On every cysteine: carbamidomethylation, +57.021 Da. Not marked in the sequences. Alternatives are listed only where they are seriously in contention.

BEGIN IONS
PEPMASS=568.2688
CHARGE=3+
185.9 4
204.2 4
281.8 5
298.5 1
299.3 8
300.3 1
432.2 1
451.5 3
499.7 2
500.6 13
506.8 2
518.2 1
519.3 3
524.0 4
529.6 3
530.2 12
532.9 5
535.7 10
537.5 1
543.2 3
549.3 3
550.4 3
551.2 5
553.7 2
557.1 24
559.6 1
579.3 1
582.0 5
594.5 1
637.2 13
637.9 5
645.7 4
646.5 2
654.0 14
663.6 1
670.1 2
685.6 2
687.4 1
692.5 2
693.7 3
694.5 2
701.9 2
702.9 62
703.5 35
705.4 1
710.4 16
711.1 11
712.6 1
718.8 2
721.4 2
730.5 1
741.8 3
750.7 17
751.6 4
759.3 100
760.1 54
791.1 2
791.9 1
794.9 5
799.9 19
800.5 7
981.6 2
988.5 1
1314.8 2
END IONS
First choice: NALNQYPRFS(+79.97)LDGK
Reliability: almost certain, 98%
Also possible: nothing close
Modified residues: phosphorylation on S10
Monoisotopic mass: 1701.7876 Da
Error: -1.8 ppm
Cleavages seen: 5 of 13
Measured neutral mass: 1701.785 Da
Stretches of unproven order: Q5-D12, G13-K14
Fragment annotation: 759.3 [y12(2+)], 702.9 [y11(2+)], 750.7 [b12(2+) or y12-H2O(2+)], 710.4 [y12-H3PO4(2+)], 654.0 [y11-H3PO4(2+)], 637.2 [y10-H2O(2+) or y10-NH3(2+)], 500.6 [y8(2+) or y12-H2O(3+)], 530.2 [y13(3+)], 535.7 [parent-H3PO4(3+)], 299.3 [b3], 794.9 [y13(2+)], 532.9 [y9-H3PO4(2+)], 645.7 [y10(2+)], 204.2 [y2]

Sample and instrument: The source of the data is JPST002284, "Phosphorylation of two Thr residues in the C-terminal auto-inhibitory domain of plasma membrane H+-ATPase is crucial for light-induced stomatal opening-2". Material from Arabidopsis thaliana was analysed. Phosphoproteome analysis of Arabidopsis guard cell protoplasts from wild type and phot1-5 phot2-1 mutant, kept under red light with or without a blue light pulse. The aim is to find which H+-ATPase sites are phosphorylated in response to blue light in a phototropin-dependent way. Digest: trypsin. Analysis was carried out on LTQ Orbitrap. Fragment tolerance: 0.5 m/z.